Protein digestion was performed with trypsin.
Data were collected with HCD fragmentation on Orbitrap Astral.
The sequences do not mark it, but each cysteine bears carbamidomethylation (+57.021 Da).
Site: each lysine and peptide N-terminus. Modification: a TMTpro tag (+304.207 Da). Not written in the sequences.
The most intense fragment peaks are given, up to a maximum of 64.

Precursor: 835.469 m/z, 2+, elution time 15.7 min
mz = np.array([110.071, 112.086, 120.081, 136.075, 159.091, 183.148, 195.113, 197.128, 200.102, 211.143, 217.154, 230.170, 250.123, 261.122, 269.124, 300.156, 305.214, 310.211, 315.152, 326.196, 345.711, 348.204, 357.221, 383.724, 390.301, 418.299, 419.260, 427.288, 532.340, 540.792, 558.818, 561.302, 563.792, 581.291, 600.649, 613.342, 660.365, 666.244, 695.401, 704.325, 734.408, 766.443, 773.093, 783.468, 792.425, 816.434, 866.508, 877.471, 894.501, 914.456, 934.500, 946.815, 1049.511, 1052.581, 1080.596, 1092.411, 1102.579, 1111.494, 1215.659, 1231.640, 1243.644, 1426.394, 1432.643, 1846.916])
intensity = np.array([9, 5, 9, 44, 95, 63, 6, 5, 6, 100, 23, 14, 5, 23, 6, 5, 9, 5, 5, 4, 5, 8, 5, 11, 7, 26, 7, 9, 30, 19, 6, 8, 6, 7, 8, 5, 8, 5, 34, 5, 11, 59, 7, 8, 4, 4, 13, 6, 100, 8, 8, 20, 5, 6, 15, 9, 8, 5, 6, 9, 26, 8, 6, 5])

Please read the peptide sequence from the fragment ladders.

The precursor ion at m/z 835.469 carries charge 2+, so its neutral mass is 1668.923 Da.

b ladder from the N-terminus, baseline proton = 1.007:
b1 418.299: +417.292 = L/I with the terminal +304.21
b2 532.340: +114.041 = N
b3 695.401: +163.061 = Y
b4 766.443: +71.042 = A
b5 894.501: +128.058 = Q
b6 1080.596: +186.095 = W
b7 1243.644: +163.048 = Y
Subtract the last b ion from the whole peptide (MH+, less water): 408.28 = a gap, left open

Reading, N- to C-terminus: LNYAQWY(408.28 Da) (unresolved stretches are given as masses). Read L as L or I.

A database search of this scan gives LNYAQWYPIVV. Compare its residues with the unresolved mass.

408.28: PIVV, 408.274 by calculation
The peptide's calculated mass is 1668.920 Da.

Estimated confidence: 99%
What each peak is:
211.143: int(PI)
894.501: b5
159.091: immonium W
183.148: int(PI-CO)
766.443: b4
136.075: immonium Y
695.401: b3
532.340: b2
1243.644: b7
418.299: b1
217.154: y2
261.122: int(YP)
1080.596: b6
866.508: a5
427.288: y4
305.214: cleaved tag
390.301: a1
1052.581: a6
200.102: int(AQ)
877.471: b5-NH3
310.211: int(PIV)